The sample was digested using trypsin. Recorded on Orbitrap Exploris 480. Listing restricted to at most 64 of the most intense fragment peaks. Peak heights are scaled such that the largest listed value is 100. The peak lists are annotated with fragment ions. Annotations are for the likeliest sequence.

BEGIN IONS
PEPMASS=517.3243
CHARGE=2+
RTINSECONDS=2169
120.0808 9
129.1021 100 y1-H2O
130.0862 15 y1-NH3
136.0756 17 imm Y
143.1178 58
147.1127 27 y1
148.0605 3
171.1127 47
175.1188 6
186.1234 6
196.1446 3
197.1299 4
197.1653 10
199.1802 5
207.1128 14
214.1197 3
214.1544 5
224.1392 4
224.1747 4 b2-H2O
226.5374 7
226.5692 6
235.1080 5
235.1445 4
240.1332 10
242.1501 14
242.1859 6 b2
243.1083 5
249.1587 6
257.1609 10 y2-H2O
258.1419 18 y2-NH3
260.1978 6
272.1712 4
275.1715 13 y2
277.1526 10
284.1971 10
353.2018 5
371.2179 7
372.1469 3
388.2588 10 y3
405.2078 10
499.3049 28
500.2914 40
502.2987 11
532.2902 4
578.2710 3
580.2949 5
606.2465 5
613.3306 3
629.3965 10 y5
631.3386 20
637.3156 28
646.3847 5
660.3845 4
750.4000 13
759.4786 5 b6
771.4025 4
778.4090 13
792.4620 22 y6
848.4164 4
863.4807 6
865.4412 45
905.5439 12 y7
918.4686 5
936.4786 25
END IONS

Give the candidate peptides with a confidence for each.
{"KLYLQIQK": 0.99}